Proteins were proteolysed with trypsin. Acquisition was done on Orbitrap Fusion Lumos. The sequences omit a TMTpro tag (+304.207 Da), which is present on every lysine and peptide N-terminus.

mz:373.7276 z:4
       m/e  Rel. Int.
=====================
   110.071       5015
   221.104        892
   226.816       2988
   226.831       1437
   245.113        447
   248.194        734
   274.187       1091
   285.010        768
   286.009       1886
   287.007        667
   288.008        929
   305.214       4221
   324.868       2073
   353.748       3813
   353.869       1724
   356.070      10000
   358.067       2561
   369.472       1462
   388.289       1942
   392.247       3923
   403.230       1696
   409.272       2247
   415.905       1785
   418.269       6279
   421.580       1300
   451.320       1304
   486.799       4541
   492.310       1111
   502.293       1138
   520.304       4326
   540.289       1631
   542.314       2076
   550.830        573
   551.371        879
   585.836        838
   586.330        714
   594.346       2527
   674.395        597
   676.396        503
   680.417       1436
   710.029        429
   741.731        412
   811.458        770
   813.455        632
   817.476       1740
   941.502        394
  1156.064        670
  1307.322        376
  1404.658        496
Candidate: SQHEVRK (0.99)
Modified residues: only the fixed ones | Molecular formula: C52[13C]14H112N16[15N]4O18 | Calculated monoisotopic mass: 1490.8815 Da | Share of listed intensity explained: 46% | Cleavages seen: 5 of 6 | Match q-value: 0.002 | Measured neutral mass: 1490.881 Da | Stretches of unproven order: V5-R6
Matched peaks: imm(H) 110.071 | whole tag 305.214 | y_5 3+ 324.868 | y_3 2+ 353.748 | parent-NH3 4+ 369.472 | b_1 392.247 | y_4 2+ 418.269 | y_1 451.320 | y_5 2+ 486.799 | a_2 492.310 | b_2-H2O 502.293 | b_2 520.304 | y_6-NH3 2+ 542.314 | y_6 2+ 550.830